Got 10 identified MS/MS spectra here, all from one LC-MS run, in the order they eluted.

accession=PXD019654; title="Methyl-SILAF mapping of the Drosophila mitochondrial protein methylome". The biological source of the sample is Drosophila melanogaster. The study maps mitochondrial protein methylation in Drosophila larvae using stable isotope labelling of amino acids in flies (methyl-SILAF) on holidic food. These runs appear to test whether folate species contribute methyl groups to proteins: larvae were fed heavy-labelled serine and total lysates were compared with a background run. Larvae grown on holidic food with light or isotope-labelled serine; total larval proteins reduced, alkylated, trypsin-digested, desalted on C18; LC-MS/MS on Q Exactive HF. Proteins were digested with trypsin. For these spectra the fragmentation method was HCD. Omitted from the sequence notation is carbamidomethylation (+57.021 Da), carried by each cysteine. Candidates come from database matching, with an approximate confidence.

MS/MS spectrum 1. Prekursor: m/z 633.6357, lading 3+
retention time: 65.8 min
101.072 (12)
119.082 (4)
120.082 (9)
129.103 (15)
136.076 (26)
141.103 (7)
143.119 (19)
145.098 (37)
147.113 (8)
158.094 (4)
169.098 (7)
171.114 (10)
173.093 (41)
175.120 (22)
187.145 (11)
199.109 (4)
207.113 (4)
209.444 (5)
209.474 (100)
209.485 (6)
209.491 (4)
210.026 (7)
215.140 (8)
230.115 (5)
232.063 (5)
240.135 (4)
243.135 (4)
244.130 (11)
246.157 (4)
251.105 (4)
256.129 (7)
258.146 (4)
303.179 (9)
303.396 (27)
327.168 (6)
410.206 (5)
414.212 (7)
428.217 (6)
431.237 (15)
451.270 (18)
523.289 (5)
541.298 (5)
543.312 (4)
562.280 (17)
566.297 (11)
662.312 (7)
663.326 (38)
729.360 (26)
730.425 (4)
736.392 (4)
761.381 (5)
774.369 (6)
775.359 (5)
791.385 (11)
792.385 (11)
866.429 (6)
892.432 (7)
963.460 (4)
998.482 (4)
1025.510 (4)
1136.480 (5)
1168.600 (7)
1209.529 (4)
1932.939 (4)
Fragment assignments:
mz,ion
101.072,imm(Q)
145.098,a2
158.094,y1-NH3
173.093,b2
175.120,y1
244.130,b3
303.179,y2
327.168,b4-H2O
414.212,y3-NH3
428.217,b5-H2O
431.237,y3
541.298,b6-H2O
562.280,y4
663.326,y5
791.385,y6
792.385,y6 13C
892.432,y7
Peptide: TAATTLEDGGSTQTMQQR with an M+3 precursor
Reliability: 99%

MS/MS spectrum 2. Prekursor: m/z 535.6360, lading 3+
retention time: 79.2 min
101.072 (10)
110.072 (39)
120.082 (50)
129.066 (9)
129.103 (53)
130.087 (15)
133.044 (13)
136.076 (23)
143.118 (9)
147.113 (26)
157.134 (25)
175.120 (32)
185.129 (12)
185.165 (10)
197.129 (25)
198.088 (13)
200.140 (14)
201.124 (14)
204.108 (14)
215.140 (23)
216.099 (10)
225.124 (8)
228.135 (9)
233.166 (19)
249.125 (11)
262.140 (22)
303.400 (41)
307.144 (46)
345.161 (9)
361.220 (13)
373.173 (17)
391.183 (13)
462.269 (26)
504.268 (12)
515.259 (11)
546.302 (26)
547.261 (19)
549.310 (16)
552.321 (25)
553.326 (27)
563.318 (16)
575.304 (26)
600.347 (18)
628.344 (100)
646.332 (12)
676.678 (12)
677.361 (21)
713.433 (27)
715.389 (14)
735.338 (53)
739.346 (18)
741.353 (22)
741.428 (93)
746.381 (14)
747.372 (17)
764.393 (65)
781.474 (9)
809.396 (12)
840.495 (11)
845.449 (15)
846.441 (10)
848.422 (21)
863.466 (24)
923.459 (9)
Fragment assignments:
mz,ion
175.120,y1
249.125,b5-H2O++
361.220,y3
462.269,y4
515.259,b5
563.318,y5
600.347,a6
628.344,b6
677.361,y6
713.433,a7
715.389,b14++
741.428,b7
746.381,y7-H2O
747.372,y7-NH3
764.393,y7
840.495,b8
845.449,y8-H2O
846.441,y8-NH3
863.466,y8
Peptide: SRVDGLIVSNTTVSR with an M+1 precursor
Reliability: 99%

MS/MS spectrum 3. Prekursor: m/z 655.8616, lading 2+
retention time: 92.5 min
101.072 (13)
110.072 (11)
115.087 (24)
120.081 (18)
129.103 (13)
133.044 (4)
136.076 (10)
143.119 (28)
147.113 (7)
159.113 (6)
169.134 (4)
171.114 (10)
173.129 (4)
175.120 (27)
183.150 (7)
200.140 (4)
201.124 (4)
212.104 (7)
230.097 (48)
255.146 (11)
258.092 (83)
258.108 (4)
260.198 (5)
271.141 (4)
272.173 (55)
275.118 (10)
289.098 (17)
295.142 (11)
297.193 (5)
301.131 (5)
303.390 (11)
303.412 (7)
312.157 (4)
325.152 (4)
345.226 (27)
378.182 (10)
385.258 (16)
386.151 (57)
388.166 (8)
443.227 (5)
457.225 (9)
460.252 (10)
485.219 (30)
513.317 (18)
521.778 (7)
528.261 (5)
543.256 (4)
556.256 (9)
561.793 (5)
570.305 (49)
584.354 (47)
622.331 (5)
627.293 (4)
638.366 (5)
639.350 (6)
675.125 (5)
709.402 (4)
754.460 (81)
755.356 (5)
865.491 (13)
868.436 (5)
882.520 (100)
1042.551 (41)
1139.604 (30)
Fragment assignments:
mz,ion
101.072,imm(Q)
133.044,imm(C(cam))
143.119,a2
171.114,b2
175.120,y1
230.097,internal PC-CO
255.146,y2-NH3
258.092,internal PC
271.141,internal AAQ
272.173,y2
289.098,internal CQ
385.258,y3
386.151,internal PCQ
388.166,internal CQV
485.219,internal PCQV
513.317,y4
521.778,y9++
528.261,a5
556.256,b5
561.793,y10-NH3++
570.305,y10++
584.354,y5
627.293,internal PCQVAA
638.366,y6-NH3
754.460,y7
865.491,y8-NH3
882.520,y8
1042.551,y9
1139.604,y10
Peptide: GLPCQVAAQIPR with an M+1 precursor
Reliability: 99%

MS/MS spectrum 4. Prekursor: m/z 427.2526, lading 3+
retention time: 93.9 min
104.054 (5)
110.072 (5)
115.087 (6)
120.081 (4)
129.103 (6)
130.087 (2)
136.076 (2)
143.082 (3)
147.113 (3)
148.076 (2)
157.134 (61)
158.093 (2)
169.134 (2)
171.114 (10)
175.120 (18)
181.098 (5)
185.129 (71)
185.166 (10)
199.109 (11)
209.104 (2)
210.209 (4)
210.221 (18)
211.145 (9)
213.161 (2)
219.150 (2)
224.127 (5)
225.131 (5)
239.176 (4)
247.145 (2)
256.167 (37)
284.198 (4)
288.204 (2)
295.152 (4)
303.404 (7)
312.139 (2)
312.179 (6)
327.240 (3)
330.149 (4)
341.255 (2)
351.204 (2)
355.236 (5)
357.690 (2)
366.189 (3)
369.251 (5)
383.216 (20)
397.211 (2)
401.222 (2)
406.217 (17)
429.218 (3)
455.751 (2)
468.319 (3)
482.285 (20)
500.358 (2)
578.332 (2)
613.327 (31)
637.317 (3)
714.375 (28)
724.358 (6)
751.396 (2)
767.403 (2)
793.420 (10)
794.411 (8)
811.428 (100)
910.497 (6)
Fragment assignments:
mz,ion
104.054,imm(M)
110.072,imm(H)
115.087,internal AA-CO
143.082,internal AA
157.134,a2
158.093,y1-NH3
171.114,internal VA
175.120,y1
181.098,internal PT-H2O
185.129,b2
185.166,internal LV-CO
199.109,internal PT
209.104,internal AH
213.161,internal LV
256.167,b3
284.198,internal ALV
295.152,y2-NH3
312.139,internal PTM-H2O
312.179,y2
330.149,internal PTM
341.255,a4
355.236,internal AALV
357.690,y6++
366.189,y3-NH3
369.251,b4
383.216,y3
397.211,y7-H2O++
406.217,y7++
429.218,internal VPTM
455.751,y8++
468.319,b5
482.285,y4
613.327,y5
637.317,internal PTMVAH
714.375,y6
793.420,y7-H2O
811.428,y7
910.497,y8
Peptide: LAALVPTMVAHR with an M+1 precursor
Reliability: 99%

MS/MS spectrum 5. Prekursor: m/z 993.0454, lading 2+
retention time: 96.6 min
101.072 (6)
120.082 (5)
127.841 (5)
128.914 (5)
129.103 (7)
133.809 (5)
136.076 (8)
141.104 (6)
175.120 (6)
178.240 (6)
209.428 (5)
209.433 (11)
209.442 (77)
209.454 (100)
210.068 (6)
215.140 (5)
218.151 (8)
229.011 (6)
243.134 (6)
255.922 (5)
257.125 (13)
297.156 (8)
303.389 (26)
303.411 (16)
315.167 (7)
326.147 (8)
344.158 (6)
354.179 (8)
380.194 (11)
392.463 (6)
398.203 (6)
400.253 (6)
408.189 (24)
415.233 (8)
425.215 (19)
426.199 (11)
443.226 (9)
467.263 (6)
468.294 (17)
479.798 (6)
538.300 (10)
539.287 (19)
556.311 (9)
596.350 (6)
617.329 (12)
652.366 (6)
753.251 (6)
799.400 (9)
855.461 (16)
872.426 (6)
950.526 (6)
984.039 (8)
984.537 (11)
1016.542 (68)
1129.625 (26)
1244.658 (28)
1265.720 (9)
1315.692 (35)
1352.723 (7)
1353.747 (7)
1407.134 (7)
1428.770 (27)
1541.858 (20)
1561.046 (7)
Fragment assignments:
mz,ion
101.072,a1
129.103,y1-H2O
218.151,y2
257.125,b3
315.167,internal GASV
326.147,b4-H2O
344.158,b4
415.233,a5
425.215,b5-H2O
426.199,b5-NH3
443.226,b5
538.300,b6-H2O
539.287,b6-NH3
556.311,b6
617.329,y6
652.366,b7-NH3
855.461,b9
950.526,b10-H2O
1016.542,y10
1129.625,y11
1244.658,y12
1315.692,y13
1428.770,y14
1541.858,y15
Peptide: QGASVILADLPSSKGNEVAK with an M+1 precursor
Reliability: 99%

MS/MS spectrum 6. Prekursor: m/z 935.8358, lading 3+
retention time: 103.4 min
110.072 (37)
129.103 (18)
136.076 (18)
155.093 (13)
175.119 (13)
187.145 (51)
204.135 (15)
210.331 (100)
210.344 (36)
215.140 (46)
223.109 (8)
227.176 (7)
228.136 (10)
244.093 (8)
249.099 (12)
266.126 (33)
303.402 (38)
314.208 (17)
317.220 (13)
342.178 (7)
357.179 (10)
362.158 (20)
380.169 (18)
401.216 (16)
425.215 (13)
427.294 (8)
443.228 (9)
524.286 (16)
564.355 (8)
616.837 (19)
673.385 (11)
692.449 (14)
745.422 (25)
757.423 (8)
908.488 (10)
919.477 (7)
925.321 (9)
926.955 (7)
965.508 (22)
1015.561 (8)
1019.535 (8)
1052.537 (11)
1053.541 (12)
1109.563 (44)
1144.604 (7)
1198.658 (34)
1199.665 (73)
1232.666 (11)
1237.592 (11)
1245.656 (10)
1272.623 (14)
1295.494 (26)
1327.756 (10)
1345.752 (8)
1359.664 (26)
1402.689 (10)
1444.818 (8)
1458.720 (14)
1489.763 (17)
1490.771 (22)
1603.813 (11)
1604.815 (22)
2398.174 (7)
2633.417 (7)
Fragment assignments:
mz,ion
110.072,imm(H)
129.103,y1-H2O
136.076,imm(Y)
187.145,a2
204.135,y2
215.140,b2
227.176,internal LL
244.093,internal EN
314.208,b3
317.220,y3
357.179,internal NEI
427.294,b4
564.355,b5
616.837,b11++
673.385,b12++
692.449,b6
745.422,y8
757.423,b14-H2O++
908.488,y9
965.508,y10
1052.537,y11
1053.541,y11 13C
1109.563,y12
1232.666,b11
1272.623,y13
1345.752,b12
1359.664,y14
1444.818,b13
1458.720,y15
Peptide: TIVLHKPAENEIVSYGSGYGGNSLLGK with an M+2 precursor
Reliability: 99%

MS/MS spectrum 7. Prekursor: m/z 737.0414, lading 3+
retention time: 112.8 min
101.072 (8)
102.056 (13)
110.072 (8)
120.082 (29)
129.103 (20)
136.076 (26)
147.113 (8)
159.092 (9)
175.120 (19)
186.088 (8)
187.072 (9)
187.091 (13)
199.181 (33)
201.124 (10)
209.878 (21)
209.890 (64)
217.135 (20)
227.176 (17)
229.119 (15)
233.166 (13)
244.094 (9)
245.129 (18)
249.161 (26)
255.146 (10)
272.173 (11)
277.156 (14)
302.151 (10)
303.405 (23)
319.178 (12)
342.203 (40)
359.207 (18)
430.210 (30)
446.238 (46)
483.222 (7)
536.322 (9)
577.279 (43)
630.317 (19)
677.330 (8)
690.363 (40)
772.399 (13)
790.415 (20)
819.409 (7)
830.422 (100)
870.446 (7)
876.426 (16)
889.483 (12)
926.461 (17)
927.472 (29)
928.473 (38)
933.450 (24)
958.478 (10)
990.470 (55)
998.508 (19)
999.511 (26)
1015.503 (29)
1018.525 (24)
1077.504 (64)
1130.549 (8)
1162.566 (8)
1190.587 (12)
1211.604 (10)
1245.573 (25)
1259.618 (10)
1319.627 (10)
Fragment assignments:
mz,ion
101.072,imm(Q)
102.056,imm(E)
136.076,imm(Y)
175.120,y1
186.088,internal QG
187.072,internal GE
201.124,internal LS
229.119,internal VE
244.094,internal GGE
249.161,a2
255.146,y2-NH3
272.173,y2
277.156,b2
342.203,internal IVE
359.207,y3
446.238,y4
577.279,y5
677.330,b6
690.363,y6
772.399,b7-H2O
790.415,b7
819.409,y7
830.422,y16++
876.426,y8
889.483,b8
933.450,y9
990.470,y10
1018.525,b9
1077.504,y11
1190.587,y12
1319.627,y13
Peptide: YLSQGQIVEISGGGELMSSPR with an M+1 precursor
Reliability: 99%

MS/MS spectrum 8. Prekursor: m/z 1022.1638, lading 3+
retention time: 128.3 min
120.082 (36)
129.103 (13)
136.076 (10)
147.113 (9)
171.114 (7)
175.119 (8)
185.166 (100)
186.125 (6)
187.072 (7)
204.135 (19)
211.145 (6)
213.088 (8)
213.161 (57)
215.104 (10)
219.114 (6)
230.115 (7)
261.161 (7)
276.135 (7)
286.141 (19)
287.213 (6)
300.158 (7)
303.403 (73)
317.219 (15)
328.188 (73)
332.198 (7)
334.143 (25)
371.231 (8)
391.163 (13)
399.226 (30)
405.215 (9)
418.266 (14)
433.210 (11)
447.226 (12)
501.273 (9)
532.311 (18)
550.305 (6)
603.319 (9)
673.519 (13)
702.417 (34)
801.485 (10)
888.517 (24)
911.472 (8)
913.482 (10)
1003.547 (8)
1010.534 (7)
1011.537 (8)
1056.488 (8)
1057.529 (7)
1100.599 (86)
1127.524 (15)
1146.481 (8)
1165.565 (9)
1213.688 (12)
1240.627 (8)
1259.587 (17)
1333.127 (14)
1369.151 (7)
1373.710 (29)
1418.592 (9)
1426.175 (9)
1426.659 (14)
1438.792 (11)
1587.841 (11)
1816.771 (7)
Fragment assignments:
mz,ion
120.082,imm(F)
129.103,y1-H2O
147.113,y1
171.114,internal GL
185.166,a2
186.125,y2-H2O
187.072,internal DA
204.135,y2
211.145,internal LP
213.088,internal PD
213.161,b2
215.104,internal VD
219.114,internal AF
230.115,internal TAG
276.135,internal AFG
286.141,internal VDA
317.219,y3
328.188,b3
334.143,internal DAF
371.231,a4
391.163,internal DAFG
399.226,b4
418.266,y4
433.210,internal VDAF
532.311,y5
603.319,b6
702.417,y7
801.485,y8
888.517,y9
1003.547,y10
1057.529,y20++
1100.599,y11
1165.565,y22++
1213.688,y12
1259.587,y24++
1333.127,y25++
1373.710,y13
1426.175,y27++
1587.841,y15
Peptide: IVDAFGMSETAGCHTICLPDSVGLNTIGK with an M+1 precursor
Reliability: 99%

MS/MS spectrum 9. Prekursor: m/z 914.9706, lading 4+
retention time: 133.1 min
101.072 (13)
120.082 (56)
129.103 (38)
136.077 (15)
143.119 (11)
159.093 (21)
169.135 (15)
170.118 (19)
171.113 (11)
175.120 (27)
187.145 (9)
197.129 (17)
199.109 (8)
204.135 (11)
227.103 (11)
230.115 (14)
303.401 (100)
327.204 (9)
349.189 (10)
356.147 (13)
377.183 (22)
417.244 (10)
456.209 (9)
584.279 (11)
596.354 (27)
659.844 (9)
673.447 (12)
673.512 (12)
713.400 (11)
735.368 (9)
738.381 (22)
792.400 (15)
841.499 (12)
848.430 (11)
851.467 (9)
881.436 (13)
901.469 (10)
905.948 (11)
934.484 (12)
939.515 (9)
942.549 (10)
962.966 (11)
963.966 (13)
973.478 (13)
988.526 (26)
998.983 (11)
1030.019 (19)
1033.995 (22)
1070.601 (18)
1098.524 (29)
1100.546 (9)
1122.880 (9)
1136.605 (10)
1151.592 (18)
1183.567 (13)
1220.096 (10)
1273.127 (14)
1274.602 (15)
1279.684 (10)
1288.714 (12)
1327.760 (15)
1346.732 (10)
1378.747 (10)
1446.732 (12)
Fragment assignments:
mz,ion
101.072,imm(Q)
120.082,imm(F)
136.077,imm(Y)
175.120,y1
377.183,internal FTQ
417.244,y3
713.400,internal PLNQIF
738.381,y6
841.499,b7
851.467,y7
942.549,b8
962.966,y17++
988.526,y8
1033.995,y19++
1070.601,b9
1098.524,y20++
1151.592,y9
1183.567,y22++
1279.684,y10
1288.714,b11
1378.747,y11
Peptide: KPLNQIFTQFAGLEAADDGSGDVKYHLGTYIER with an M+3 precursor
Reliability: 90%

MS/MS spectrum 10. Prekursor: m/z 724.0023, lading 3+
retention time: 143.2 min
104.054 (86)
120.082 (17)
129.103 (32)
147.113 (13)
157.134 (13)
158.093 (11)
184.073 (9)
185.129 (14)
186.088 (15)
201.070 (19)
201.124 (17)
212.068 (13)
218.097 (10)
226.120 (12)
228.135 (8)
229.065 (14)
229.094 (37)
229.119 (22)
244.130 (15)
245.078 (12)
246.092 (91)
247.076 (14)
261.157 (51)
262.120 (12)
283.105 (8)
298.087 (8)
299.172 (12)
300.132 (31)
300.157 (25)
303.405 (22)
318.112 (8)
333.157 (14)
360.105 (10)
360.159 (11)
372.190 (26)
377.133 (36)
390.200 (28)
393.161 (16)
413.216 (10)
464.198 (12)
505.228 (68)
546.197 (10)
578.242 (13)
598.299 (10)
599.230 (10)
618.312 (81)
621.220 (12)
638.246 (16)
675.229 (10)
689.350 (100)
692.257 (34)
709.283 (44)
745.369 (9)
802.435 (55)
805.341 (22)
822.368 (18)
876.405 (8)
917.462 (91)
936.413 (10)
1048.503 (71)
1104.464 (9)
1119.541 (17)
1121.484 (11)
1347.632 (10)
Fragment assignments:
mz,ion
104.054,imm(M)
120.082,imm(F)
129.103,y1-H2O
147.113,y1
157.134,internal AI-CO
158.093,internal NA-CO
185.129,internal AI
186.088,internal NA
201.124,internal DL-CO
218.097,a2
228.135,internal IN
229.065,b2-NH3
229.094,internal NN
229.119,internal DL
244.130,y2-NH3
245.078,internal DE
246.092,b2
247.076,internal MD
261.157,y2
262.120,internal FN
299.172,internal NAI
300.132,internal NNA
300.157,internal DLA
318.112,internal AMD
333.157,internal FNA
360.105,b3-NH3
360.159,internal MDL
372.190,y3-H2O
377.133,b3
390.200,y3
393.161,internal NMF
413.216,internal NAIN
464.198,internal MFNA
505.228,y4
618.312,y5
621.220,b5-NH3
638.246,b5
689.350,y6
692.257,b6-NH3
709.283,b6
802.435,y7
805.341,b7-NH3
822.368,b7
917.462,y8
936.413,b8
1048.503,y9
1104.464,b10-NH3
1119.541,y10
1121.484,b10
1347.632,y12
Peptide: MNMFNAINNAMDLALDENK with an M+1 precursor
Reliability: 99%